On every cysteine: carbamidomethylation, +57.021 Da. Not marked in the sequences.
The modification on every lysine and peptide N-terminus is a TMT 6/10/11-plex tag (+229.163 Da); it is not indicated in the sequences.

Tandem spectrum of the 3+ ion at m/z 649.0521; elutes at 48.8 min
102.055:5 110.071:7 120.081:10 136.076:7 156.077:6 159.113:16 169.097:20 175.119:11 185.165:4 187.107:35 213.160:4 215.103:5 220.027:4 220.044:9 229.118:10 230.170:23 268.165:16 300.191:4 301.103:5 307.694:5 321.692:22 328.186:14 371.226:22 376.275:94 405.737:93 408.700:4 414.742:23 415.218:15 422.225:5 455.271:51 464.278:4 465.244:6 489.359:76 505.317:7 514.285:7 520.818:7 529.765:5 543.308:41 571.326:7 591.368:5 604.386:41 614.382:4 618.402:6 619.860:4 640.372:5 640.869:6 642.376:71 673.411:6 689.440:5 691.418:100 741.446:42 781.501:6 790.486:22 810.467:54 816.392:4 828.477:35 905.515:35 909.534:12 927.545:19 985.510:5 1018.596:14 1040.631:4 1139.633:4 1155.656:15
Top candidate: QGGAVVSVLDVSDLK - 99%
Formula: C80[13C]8H151N19[15N]2O27; Theoretical neutral mass: 1944.1297 Da; Precursor error: +2.4 ppm; Cleavages seen: 11 of 14; Neutral mass: 1944.134 Da; Order not fixed by the main ion series: Q1-A4
Fragment assignments: 376.275 (y1) | 489.359 (y2) | 604.386 (y3) | 691.418 (y4) | 790.486 (y5) | 905.515 (y6) | 1018.596 (y7) | 543.308 (b4) | 642.376 (b5) | 741.446 (b6) | 828.477 (b7) | 927.545 (b8) | 1040.631 (b9) | 1155.656 (b10) | 673.411 (y4-H2O) | 810.467 (b7-H2O) | 909.534 (b8-H2O) | 614.382 (a5) | 159.113 (int(VS-CO)) | 169.097 (int(VS-H2O)) | 185.165 (int(VL-CO)) | 187.107 (int(VS)) | 213.160 (int(VL)) | 215.103 (int(DV)) | 229.118 (int(LD)) | 300.191 (int(SVL)) | 328.186 (int(VLD)) | 415.218 (int(SVLD)) | 230.170 (intact tag)

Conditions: Species of origin: Oceanidesulfovibrio marinus. Cells lysed by sonication in 8 M urea; reduced, alkylated, trypsin digested; TMT labelled, pooled; high-pH reverse-phase fractionation; nanoLC-MS/MS on Q Exactive Plus, NSI positive mode, data-dependent acquisition. Sample details: run type: fraction series; strain: CS1; material: cells. Protease: trypsin. These are HCD spectra acquired on Q Exactive Plus.